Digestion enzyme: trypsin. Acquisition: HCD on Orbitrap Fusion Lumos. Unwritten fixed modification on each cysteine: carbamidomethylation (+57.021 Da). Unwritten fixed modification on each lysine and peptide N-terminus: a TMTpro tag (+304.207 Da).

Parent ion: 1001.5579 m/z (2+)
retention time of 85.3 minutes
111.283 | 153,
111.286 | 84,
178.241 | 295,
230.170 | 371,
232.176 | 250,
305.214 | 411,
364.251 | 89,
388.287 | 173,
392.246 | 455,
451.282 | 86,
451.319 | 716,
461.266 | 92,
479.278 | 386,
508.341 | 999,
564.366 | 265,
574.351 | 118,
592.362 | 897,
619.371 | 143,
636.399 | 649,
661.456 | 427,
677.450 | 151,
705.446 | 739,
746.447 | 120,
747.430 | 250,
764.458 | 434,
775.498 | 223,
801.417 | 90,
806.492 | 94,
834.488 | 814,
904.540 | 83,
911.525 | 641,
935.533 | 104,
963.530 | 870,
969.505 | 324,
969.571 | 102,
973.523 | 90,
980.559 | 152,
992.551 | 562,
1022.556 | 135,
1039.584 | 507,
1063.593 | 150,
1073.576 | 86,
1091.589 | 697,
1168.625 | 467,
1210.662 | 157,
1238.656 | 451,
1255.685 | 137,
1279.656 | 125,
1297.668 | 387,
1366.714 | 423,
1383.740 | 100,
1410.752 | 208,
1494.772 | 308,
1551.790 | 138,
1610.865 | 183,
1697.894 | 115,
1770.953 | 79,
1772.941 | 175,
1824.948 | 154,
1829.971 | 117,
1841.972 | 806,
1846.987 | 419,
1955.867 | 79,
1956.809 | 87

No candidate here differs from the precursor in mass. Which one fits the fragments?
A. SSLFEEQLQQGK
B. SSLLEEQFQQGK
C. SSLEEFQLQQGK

Answer: B
For the b and y ions, the match counts are 13 for A, 21 for B and 13 for C.

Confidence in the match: confident, 99%
Ion assignments:
| m/z | ion |
|---|---|
| 508.341 | y_2 |
| 592.362 | b_3 |
| 963.530 | b_6 |
| 834.488 | b_5 |
| 705.446 | b_4 |
| 451.319 | y_1 |
| 1091.589 | b_7 |
| 636.399 | y_3 |
| 911.525 | y_5 |
| 992.551 | precursor-18^2+ |
| 1039.584 | y_6 |
| 1168.625 | y_7 |
| 392.246 | b_1 |
| 1238.656 | b_8 |
| 764.458 | y_4 |
| 1366.714 | b_9 |
| 305.214 | cleaved tag |
| 1297.668 | y_8 |
| 479.278 | b_2 |
| 1494.772 | b_10 |
| 564.366 | a_3 |
| 747.430 | y_4-17 |
| 1410.752 | y_9 |
| 1610.865 | y_11 |
| 1210.662 | a_8 |
| 677.450 | a_4 |
| 1063.593 | a_7 |
| 619.371 | y_3-17 |
| 1551.790 | b_11 |
| 1022.556 | y_6-17 |
| 1279.656 | y_8-18 |
| 746.447 | y_4-18 |
| 574.351 | b_3-18 |
| 935.533 | a_6 |
| 806.492 | a_5 |
| 461.266 | b_2-18 |
| 364.251 | a_1 |
| 1073.576 | b_7-18 |
| 451.282 | a_2 |